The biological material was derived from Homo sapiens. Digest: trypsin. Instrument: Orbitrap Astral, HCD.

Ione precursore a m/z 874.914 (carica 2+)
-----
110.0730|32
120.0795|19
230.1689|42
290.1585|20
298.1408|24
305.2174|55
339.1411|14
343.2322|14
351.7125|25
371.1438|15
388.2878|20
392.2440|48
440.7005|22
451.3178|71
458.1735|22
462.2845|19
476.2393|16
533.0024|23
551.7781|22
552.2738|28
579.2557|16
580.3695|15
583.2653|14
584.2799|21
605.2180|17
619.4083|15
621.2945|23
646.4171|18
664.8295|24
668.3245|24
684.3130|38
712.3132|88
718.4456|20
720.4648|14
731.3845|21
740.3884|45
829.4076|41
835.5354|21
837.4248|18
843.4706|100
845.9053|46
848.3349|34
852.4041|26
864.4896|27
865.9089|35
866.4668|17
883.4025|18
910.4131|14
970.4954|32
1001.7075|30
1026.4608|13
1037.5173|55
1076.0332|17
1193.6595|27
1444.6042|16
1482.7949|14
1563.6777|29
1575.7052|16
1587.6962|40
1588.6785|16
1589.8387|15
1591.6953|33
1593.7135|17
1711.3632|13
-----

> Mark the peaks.
392.2440  b1+
451.3178  y1+
552.2738  b2+
684.3130  a3+
740.3884  y3+
852.4041  y4-NH3+
865.9089  parent-H2O++
1037.5173  y6+

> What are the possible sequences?
(+304.21)-SC(+57.02)C(+57.02)PAEC(+57.02)EK(+304.21)
Match confidence: very strong
Other candidates: none

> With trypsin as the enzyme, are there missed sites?
None.

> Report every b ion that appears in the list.
b1 and b2.

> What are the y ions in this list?
y1, y3 and y6.